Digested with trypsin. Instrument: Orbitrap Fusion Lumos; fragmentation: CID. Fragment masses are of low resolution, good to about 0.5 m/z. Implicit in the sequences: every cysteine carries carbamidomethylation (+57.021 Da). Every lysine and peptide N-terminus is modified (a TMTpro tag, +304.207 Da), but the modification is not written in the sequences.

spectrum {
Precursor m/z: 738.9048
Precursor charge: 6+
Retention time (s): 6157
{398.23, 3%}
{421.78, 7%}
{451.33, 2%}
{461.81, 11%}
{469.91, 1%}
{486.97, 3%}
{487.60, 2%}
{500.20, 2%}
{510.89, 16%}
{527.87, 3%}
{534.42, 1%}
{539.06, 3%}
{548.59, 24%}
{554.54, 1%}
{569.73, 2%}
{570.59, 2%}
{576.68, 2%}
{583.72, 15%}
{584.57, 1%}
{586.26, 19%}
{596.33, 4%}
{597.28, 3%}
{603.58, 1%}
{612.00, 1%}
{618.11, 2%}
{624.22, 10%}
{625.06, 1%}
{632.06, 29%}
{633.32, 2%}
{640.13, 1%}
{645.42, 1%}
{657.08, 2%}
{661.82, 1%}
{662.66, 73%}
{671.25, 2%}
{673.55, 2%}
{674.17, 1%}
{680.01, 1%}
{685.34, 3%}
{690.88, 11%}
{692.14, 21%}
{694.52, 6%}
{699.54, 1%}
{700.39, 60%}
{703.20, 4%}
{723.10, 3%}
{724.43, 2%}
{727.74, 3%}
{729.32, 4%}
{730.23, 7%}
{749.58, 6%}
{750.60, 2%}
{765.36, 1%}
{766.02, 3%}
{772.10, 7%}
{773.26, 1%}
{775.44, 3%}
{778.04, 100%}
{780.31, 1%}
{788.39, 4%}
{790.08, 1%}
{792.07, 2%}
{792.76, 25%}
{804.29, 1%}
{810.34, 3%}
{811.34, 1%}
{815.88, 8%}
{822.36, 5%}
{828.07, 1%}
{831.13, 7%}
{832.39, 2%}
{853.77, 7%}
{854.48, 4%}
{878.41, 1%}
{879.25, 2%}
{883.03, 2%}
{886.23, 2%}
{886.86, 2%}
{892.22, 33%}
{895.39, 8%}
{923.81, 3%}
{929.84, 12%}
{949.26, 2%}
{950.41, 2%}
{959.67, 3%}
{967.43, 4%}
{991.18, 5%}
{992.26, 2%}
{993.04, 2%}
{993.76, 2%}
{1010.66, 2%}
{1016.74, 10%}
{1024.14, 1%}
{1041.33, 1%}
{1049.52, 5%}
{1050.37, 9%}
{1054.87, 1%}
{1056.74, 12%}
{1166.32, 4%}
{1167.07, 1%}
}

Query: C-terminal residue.
K, that is, lysine.

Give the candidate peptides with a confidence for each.
KPGYHAPVALLNDIPQSTEQYDPFAEHRPPK, probability 99%

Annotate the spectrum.
y1 = 451.33; y2 = 548.59; b6(2+) = 632.06; y9(2+) = 692.14; y17(3+) = 778.04; y20(3+) = 892.22; y21(3+) = 929.84; y17(2+) = 1166.32